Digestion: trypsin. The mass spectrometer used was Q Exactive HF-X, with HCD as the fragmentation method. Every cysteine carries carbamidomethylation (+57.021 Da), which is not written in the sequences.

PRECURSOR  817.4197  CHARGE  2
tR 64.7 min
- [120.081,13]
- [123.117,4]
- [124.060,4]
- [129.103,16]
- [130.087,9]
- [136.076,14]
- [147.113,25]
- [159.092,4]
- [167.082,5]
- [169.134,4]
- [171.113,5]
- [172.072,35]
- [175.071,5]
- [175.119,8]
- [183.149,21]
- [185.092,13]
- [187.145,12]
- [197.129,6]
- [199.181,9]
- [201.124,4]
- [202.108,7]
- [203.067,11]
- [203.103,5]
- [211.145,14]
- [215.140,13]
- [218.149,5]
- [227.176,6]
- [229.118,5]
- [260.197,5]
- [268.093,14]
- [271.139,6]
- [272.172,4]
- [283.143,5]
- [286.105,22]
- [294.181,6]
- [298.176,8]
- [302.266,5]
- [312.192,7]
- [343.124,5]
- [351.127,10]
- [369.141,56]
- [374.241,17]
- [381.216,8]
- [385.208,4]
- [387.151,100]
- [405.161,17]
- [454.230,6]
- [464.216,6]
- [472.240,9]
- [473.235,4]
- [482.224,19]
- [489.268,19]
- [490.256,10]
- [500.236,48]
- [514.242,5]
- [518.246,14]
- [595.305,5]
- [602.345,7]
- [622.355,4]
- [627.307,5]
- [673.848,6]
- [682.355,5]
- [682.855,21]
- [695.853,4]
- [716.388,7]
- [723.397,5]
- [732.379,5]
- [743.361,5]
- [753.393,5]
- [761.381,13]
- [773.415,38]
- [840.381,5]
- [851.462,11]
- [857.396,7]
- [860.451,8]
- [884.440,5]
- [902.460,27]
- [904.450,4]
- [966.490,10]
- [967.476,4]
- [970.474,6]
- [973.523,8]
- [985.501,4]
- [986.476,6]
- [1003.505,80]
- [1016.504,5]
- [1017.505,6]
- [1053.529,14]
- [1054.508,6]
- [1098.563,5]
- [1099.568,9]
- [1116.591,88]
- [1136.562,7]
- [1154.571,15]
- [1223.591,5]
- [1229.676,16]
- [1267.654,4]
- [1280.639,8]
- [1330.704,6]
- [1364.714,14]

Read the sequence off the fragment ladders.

Precursor neutral mass is 1632.825 Da (m/z 817.4197, charge state 2+).

y series, C-terminal residue first, counted from water plus a proton (19.018):
y1 147.113: +128.095 = K
y2 260.197: +113.084 = L/I
y3 374.241: +114.044 = N
y4 489.268: +115.027 = D
y6 716.388: +227.120 = perhaps A + R, or L/I + N, or Q + V (order unknown)
y7 773.415: +57.027 = G
y8 902.460: +129.045 = E
y9 1003.505: +101.045 = T
y10 1116.591: +113.086 = L/I
y11 1229.676: +113.085 = L/I
What is left from the last y ion to MH+: 404.16 = a gap (residues unknown)

Stepping through the b ions from the N-terminus, beginning from a proton (1.007):
b2 203.067: +202.060 = perhaps A + M, or D + S (order unknown)
b4 405.161: +202.094 = perhaps A + M, or T + T (order unknown)
b5 518.246: +113.085 = L/I
b7 732.379: +214.133 = perhaps L/I + T (order unknown)

That gives <gap 202.060><gap 202.094>LLTEG<gap 227.120>DNLK; these steps do not settle the rest. Read L as L or I.

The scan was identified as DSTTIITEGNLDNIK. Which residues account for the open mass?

202.060 Da is DS, whose residues add up to 202.059.
202.094 Da is TT, whose residues add up to 202.095.
227.120 Da is NL, whose residues add up to 227.127.
Whole peptide: calculated 1632.821 Da, measured 1632.825.

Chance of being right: 99%
Fragment matches: 147.113 y1 | 260.197 y2 | 374.241 y3 | 489.268 y4 | 716.388 y6 | 773.415 y7 | 902.460 y8 | 1003.505 y9 | 1116.591 y10 | 1229.676 y11 | 203.067 b2 | 405.161 b4 | 518.246 b5 | 732.379 b7 | 129.103 y1-H2O | 130.087 y1-NH3 | 472.240 y4-NH3 | 985.501 y9-H2O | 986.476 y9-NH3 | 1099.568 y10-NH3 | 286.105 b3-H2O | 387.151 b4-H2O | 500.236 b5-H2O | 175.071 a2 | 172.072 internal GN | 185.092 internal TT-H2O | 187.145 internal TI-CO | 197.129 internal TI-H2O | 199.181 internal II-CO | 201.124 internal LD-CO | 203.103 internal TT | 215.140 internal TI | 227.176 internal II | 229.118 internal LD